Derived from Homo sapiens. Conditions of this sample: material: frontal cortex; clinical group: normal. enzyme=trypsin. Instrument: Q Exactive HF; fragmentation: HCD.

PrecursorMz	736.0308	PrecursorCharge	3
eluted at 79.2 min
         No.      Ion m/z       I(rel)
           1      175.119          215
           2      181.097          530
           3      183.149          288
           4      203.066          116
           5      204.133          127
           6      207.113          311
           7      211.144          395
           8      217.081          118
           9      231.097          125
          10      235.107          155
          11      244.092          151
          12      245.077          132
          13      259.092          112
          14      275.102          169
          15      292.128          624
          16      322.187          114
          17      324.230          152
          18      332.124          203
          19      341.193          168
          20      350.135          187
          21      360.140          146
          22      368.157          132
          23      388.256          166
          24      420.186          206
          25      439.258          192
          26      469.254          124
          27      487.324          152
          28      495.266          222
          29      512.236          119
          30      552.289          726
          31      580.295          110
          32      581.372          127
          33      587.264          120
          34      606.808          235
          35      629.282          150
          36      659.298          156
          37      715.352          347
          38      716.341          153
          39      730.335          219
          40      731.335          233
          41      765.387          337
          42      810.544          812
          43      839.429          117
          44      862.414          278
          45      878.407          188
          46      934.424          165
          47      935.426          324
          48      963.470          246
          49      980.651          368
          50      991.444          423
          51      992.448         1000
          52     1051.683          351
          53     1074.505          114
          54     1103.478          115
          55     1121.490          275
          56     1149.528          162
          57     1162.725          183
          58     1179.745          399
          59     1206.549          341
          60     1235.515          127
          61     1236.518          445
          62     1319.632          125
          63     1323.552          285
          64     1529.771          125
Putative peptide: LGTEEFPLIDQTFYPNHK(cam) (confidence 25%) or LGTEEFPLIDQTFYPNH(cam)K (confidence 15%)
The doubt is over which residue is modified.
Observed mass: 2205.071 Da
Annotated peaks, assuming the first: 204.13 [y1] | 341.19 [y2] | 360.14 [int. TEE] | 512.24 [b5-H2O] | 552.29 [y4] | 659.30 [b6-H2O] | 715.35 [y5] | 765.39 [y12^2+] | 862.41 [y6] | 963.47 [y7] | 1074.51 [y8-NH3] | 1206.55 [y9] | 1319.63 [y10] | 1529.77 [y12]